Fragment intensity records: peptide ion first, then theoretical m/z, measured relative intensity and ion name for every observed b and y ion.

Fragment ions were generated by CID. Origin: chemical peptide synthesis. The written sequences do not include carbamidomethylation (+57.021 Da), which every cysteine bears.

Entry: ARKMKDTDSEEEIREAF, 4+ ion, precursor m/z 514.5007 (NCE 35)
166.086 -> I=264 = y1
228.146 -> I=4 = b2
237.123 -> I=35 = y2
244.139 -> I=3 = b6^3+
244.144 -> I=3 = b4^2+
277.822 -> I=1 = b7^3+
308.192 -> I=4 = b5^2+
316.164 -> I=2 = b8^3+
318.179 -> I=82 = y5^2+
345.175 -> I=6 = b9^3+
356.240 -> I=5 = b3
365.705 -> I=6 = b6^2+
366.166 -> I=39 = y3
382.701 -> I=95 = y6^2+
388.189 -> I=175 = b10^3+
416.229 -> I=21 = b7^2+
431.203 -> I=593 = b11^3+
447.222 -> I=143 = y7^2+
473.742 -> I=270 = b8^2+
474.217 -> I=999 = b12^3+
487.281 -> I=42 = b4
517.258 -> I=6 = b9^2+
522.267 -> I=182 = y4
523.574 -> I=63 = y13^3+
555.259 -> I=9 = y9^2+
563.946 -> I=102 = b14^3+
581.780 -> I=313 = b10^2+
606.960 -> I=257 = b15^3+
609.953 -> I=16 = y15^3+
612.773 -> I=9 = y10^2+
615.376 -> I=130 = b5
630.639 -> I=84 = b16^3+
635.351 -> I=265 = y5
646.301 -> I=218 = b11^2+
663.296 -> I=16 = y11^2+
710.822 -> I=195 = b12^2+
730.403 -> I=4 = b6
764.394 -> I=153 = y6
767.364 -> I=12 = b13^2+
831.451 -> I=2 = b7
845.415 -> I=2 = b14^2+
850.378 -> I=2 = y14^2+
893.436 -> I=40 = y7
945.455 -> I=1 = b16^2+
946.477 -> I=1 = b8
1022.479 -> I=2 = y8
1033.510 -> I=1 = b9
1109.511 -> I=1 = y9

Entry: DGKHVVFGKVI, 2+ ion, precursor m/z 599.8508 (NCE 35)
173.056 -> I=3 = b2
231.170 -> I=123 = y2
269.143 -> I=9 = b5^2+
282.181 -> I=7 = y5^2+
301.151 -> I=30 = b3
359.265 -> I=33 = y3
381.250 -> I=6 = y7^2+
392.211 -> I=5 = b7^2+
416.287 -> I=59 = y4
438.210 -> I=20 = b4
449.779 -> I=49 = y8^2+
484.769 -> I=357 = b9^2+
513.827 -> I=50 = y9^2+
534.303 -> I=999 = b10^2+
537.278 -> I=208 = b5
542.337 -> I=562 = y10^2+
563.355 -> I=131 = y5
636.346 -> I=245 = b6
662.424 -> I=219 = y6
761.492 -> I=68 = y7
783.415 -> I=403 = b7
840.436 -> I=80 = b8
898.551 -> I=157 = y8
968.531 -> I=105 = b9
1026.646 -> I=2 = y9
1067.600 -> I=16 = b10
1083.667 -> I=4 = y10

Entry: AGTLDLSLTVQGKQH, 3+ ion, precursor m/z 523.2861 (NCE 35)
156.077 -> I=24 = y1
230.114 -> I=35 = b3
235.130 -> I=11 = y4^2+
284.135 -> I=5 = y2
299.159 -> I=22 = y5^2+
343.198 -> I=26 = b4
348.693 -> I=41 = y6^2+
399.217 -> I=57 = y7^2+
412.230 -> I=10 = y3
455.759 -> I=68 = y8^2+
458.225 -> I=30 = b5
469.252 -> I=116 = y4
499.275 -> I=203 = y9^2+
555.817 -> I=222 = y10^2+
571.309 -> I=19 = b6
597.310 -> I=49 = y5
613.330 -> I=999 = y11^2+
642.862 -> I=16 = b13^2+
658.341 -> I=20 = b7
669.872 -> I=771 = y12^2+
696.379 -> I=23 = y6
720.396 -> I=185 = y13^2+
748.907 -> I=142 = y14^2+
771.425 -> I=9 = b8
797.426 -> I=4 = y7
872.472 -> I=2 = b9
910.510 -> I=2 = y8
971.541 -> I=1 = b10
1099.599 -> I=1 = b11
1284.716 -> I=1 = b13

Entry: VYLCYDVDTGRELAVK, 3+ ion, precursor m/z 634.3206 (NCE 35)
246.181 -> I=2 = y2
263.139 -> I=84 = b2
280.176 -> I=1 = y5^2+
317.218 -> I=1 = y3
358.227 -> I=1 = y6^2+
376.223 -> I=22 = b3
430.302 -> I=3 = y4
437.261 -> I=25 = y8^2+
536.254 -> I=9 = b4
544.309 -> I=29 = y10^2+
559.345 -> I=2 = y5
601.822 -> I=50 = y11^2+
671.808 -> I=4 = b11^2+
683.354 -> I=96 = y12^2+
699.317 -> I=3 = b5
715.446 -> I=2 = y6
736.330 -> I=6 = b12^2+
763.369 -> I=308 = y13^2+
772.468 -> I=2 = y7
814.344 -> I=10 = b6
819.911 -> I=999 = y14^2+
828.390 -> I=6 = b14^2+
873.515 -> I=5 = y8
877.925 -> I=1 = b15^2+
901.443 -> I=111 = y15^2+
913.412 -> I=2 = b7
1028.439 -> I=5 = b8
1087.611 -> I=1 = y10
1129.487 -> I=1 = b9

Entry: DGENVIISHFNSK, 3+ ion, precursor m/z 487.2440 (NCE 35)
147.113 -> I=8 = y1
173.056 -> I=42 = b2
234.145 -> I=4 = y2
248.132 -> I=1 = y4^2+
302.098 -> I=62 = b3
316.661 -> I=34 = y5^2+
348.188 -> I=8 = y3
416.719 -> I=375 = y7^2+
473.261 -> I=650 = y8^2+
495.256 -> I=26 = y4
515.210 -> I=75 = b5
522.795 -> I=190 = y9^2+
556.772 -> I=8 = b10^2+
579.817 -> I=999 = y10^2+
613.794 -> I=18 = b11^2+
628.294 -> I=34 = b6
632.315 -> I=18 = y5
644.338 -> I=413 = y11^2+
657.310 -> I=30 = b12^2+
672.849 -> I=50 = y12^2+
719.347 -> I=42 = y6
741.378 -> I=8 = b7
828.410 -> I=5 = b8
832.431 -> I=21 = y7
945.515 -> I=9 = y8
1044.584 -> I=1 = y9
1112.537 -> I=1 = b10

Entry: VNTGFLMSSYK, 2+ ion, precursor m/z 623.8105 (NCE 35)
214.119 -> I=79 = b2
308.144 -> I=1 = y5^2+
310.176 -> I=18 = y2
315.166 -> I=50 = b3
372.188 -> I=11 = b4
397.208 -> I=65 = y3
484.240 -> I=159 = y4
517.255 -> I=43 = y9^2+
519.256 -> I=39 = b5
574.276 -> I=27 = y10^2+
615.281 -> I=999 = y5
632.340 -> I=9 = b6
728.365 -> I=183 = y6
763.381 -> I=38 = b7
850.413 -> I=23 = b8
875.433 -> I=96 = y7
932.455 -> I=182 = y8
937.445 -> I=7 = b9
1033.502 -> I=366 = y9
1100.508 -> I=10 = b10
1147.545 -> I=24 = y10

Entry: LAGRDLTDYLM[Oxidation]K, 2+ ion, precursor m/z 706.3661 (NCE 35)
242.150 -> I=1 = b3
294.148 -> I=86 = y2
313.685 -> I=1 = b6^2+
364.208 -> I=1 = b7^2+
398.251 -> I=21 = b4
407.232 -> I=32 = y3
421.722 -> I=4 = b8^2+
450.231 -> I=2 = y7^2+
503.254 -> I=34 = b9^2+
513.278 -> I=85 = b5
559.796 -> I=23 = b10^2+
570.296 -> I=481 = y4
585.795 -> I=5 = y9^2+
614.306 -> I=38 = y10^2+
626.362 -> I=40 = b6
633.313 -> I=34 = b11^2+
649.824 -> I=31 = y11^2+
685.323 -> I=57 = y5
727.410 -> I=35 = b7
786.370 -> I=30 = y6
842.437 -> I=999 = b8
899.454 -> I=47 = y7
1005.500 -> I=204 = b9
1014.481 -> I=20 = y8
1118.584 -> I=388 = b10
1170.582 -> I=1 = y9
1227.604 -> I=5 = y10
1265.620 -> I=119 = b11
1298.641 -> I=2 = y11

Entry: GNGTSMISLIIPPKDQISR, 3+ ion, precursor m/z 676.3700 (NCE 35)
229.093 -> I=11 = b3
252.150 -> I=2 = y4^2+
262.151 -> I=9 = y2
330.141 -> I=26 = b4
375.235 -> I=11 = y3
417.173 -> I=25 = b5
422.238 -> I=14 = y7^2+
470.764 -> I=399 = y8^2+
503.294 -> I=31 = y4
527.306 -> I=86 = y9^2+
548.213 -> I=37 = b6
583.848 -> I=54 = y10^2+
618.321 -> I=13 = y5
640.390 -> I=145 = y11^2+
661.297 -> I=46 = b7
683.906 -> I=100 = y12^2+
705.395 -> I=28 = b14^2+
740.448 -> I=439 = y13^2+
746.416 -> I=28 = y6
748.329 -> I=53 = b8
762.908 -> I=22 = b15^2+
805.969 -> I=364 = y14^2+
826.937 -> I=28 = b16^2+
843.468 -> I=37 = y7
849.485 -> I=999 = y15^2+
861.413 -> I=30 = b9
883.479 -> I=46 = b17^2+
900.008 -> I=279 = y16^2+
928.519 -> I=495 = y17^2+
940.521 -> I=81 = y8
974.498 -> I=11 = b10
1053.605 -> I=19 = y9
1087.582 -> I=31 = b11
1166.689 -> I=4 = y10
1184.634 -> I=2 = b12
1279.773 -> I=1 = y11
1281.687 -> I=1 = b13

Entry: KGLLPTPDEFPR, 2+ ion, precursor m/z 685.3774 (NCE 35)
272.172 -> I=11 = y2
299.208 -> I=73 = b3
354.226 -> I=1 = b7^2+
380.685 -> I=9 = y6^2+
412.292 -> I=271 = b4
419.240 -> I=82 = y3
476.261 -> I=1 = b9^2+
479.735 -> I=28 = y8^2+
509.345 -> I=6 = b5
536.277 -> I=56 = y9^2+
548.283 -> I=240 = y4
592.819 -> I=15 = y10^2+
598.322 -> I=2 = b11^2+
610.392 -> I=36 = b6
621.330 -> I=7 = y11^2+
663.310 -> I=76 = y5
707.445 -> I=2 = b7
760.362 -> I=85 = y6
822.472 -> I=232 = b8
861.410 -> I=29 = y7
951.515 -> I=85 = b9
958.463 -> I=999 = y8
1071.547 -> I=91 = y9
1098.583 -> I=29 = b10
1184.631 -> I=16 = y10
1195.636 -> I=7 = b11
1241.652 -> I=81 = y11